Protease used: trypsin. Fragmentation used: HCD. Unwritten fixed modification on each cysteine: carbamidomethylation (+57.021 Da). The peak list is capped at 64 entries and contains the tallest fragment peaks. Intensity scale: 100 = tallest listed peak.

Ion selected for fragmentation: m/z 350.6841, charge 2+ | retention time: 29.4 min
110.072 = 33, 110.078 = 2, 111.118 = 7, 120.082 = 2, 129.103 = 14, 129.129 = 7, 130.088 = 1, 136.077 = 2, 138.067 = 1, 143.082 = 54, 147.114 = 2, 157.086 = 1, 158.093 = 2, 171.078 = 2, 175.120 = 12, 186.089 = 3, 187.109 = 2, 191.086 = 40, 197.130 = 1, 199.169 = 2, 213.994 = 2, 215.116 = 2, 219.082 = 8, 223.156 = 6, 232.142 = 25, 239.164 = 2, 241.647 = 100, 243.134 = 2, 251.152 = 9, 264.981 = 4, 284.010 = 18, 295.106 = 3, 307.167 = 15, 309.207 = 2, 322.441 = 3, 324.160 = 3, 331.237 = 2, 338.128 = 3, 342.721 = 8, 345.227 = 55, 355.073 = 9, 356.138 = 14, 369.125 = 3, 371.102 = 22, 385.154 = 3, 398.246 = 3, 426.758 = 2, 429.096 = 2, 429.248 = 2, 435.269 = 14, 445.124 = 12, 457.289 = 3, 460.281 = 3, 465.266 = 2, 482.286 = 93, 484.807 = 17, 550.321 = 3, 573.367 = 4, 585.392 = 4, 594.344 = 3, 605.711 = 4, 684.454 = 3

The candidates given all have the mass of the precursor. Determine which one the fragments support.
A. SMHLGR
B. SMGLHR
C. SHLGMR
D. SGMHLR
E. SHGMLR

The peptide is SMHLGR (A).

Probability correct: 98%
Assignments: y4++ at 241.647; y4 at 482.286; y3 at 345.227; a2 at 191.086; imm(H) at 110.072; y2 at 232.142; y5++ at 307.167; b3 at 356.138; y1 at 175.120; int HL at 251.152; b2 at 219.082; int HL-CO at 223.156; b3-H2O at 338.128; y1-NH3 at 158.093; y2-NH3 at 215.116